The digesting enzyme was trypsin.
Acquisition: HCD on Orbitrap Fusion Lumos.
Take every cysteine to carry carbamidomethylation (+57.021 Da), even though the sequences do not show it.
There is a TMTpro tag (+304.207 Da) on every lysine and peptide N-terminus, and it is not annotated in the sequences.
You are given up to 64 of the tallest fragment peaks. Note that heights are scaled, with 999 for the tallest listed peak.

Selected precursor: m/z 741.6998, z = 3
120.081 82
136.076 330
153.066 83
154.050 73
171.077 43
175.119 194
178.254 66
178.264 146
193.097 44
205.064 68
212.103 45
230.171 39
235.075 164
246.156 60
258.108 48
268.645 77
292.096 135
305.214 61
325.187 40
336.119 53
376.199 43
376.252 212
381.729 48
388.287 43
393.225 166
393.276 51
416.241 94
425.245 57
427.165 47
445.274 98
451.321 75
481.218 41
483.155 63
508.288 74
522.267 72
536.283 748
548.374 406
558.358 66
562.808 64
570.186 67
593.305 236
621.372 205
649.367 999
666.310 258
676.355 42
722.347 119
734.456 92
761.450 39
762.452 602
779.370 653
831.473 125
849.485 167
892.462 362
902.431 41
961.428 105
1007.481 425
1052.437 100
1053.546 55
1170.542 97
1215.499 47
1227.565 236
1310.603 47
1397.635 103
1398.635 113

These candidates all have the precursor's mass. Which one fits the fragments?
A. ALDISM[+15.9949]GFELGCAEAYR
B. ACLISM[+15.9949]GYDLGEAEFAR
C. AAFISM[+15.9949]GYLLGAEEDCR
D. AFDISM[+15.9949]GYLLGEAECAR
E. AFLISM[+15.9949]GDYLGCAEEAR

B = ACLISM[+15.9949]GYDLGEAEFAR. In terms of matched b and y ions, the counts are 2 for A, 17 for B, 2 for C, 3 for D and 3 for E.

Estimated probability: 99%
Assigned peaks:
- 175.12: y1 +R
- 246.16: y2 +A
- 393.23: y3 +F
- 522.27: y4 +E
- 593.31: y5 +A
- 722.35: y6 +E
- 779.37: y7 +G
- 892.46: y8 +L
- 1007.48: y9 +D
- 1170.54: y10 +Y
- 1227.57: y11 +G
- 376.25: b1 +A
- 536.28: b2 +C
- 649.37: b3 +L
- 762.45: b4 +I
- 849.49: b5 +S
- 1053.55: b7 +M[+15.9949]G
- 376.20: y3-NH3
- 1310.60: y12-CH4SO
- 1397.64: y13-CH4SO
- 831.47: b5-H2O
- 508.29: a2
- 621.37: a3
- 734.46: a4
- 205.06: int(M[+15.9949]G)
- 235.08: int(SM[+15.9949])
- 258.11: int(GEA)
- 292.10: int(SM[+15.9949]G)
- 336.12: int(GYD)
- 483.16: int(M[+15.9949]GYD)
- 120.08: immonium F
- 136.08: immonium Y
- 305.21: intact tag
- 1398.64: y13-CH4SO M+1